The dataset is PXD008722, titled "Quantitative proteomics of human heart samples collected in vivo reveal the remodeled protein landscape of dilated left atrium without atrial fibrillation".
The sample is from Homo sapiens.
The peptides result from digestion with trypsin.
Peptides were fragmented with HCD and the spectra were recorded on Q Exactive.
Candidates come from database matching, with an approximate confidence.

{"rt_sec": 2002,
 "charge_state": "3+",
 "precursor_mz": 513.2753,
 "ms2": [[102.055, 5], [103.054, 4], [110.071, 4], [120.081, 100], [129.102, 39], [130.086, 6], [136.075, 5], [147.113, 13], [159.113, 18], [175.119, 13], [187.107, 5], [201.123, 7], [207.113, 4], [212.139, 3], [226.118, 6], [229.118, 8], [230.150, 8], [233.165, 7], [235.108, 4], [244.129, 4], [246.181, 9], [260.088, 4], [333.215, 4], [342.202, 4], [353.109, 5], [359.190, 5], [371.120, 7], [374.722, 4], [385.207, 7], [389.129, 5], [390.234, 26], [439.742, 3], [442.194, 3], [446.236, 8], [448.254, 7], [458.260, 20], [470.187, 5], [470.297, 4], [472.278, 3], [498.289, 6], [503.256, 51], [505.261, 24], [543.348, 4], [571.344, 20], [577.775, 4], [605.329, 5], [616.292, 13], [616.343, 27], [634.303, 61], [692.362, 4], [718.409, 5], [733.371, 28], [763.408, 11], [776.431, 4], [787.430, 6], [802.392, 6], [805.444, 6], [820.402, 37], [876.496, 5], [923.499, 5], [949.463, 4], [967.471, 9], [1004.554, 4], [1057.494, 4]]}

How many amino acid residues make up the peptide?
Peptide length = 14 residues.

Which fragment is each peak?
147.113 (y1), 246.181 (y2), 333.215 (y3), 390.234 (y4), 505.261 (y5), 634.303 (y6), 733.371 (y7), 820.402 (y8), 967.471 (y9), 230.150 (b2), 359.190 (b3), 458.260 (b4), 571.344 (b5), 718.409 (b6), 805.444 (b7), 129.102 (y1-H2O), 130.086 (y1-NH3), 187.107 (y4-NH3++), 244.129 (y5-H2O++), 616.292 (y6-H2O), 802.392 (y8-H2O), 949.463 (y9-H2O), 212.139 (b2-H2O), 787.430 (b7-H2O), 543.348 (a5), 201.123 (int EV-CO), 207.113 (int FS-CO), 229.118 (int EV), 235.108 (int FS), 260.088 (int DGS), 342.202 (int EVI), 389.129 (int EDGS), 470.297 (int KEVI), 102.055 (immonium E), 120.081 (immonium F)

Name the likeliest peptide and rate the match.
TKEVIFSVEDGSVK
Assignment confidence: 0.99
Runners-up: none found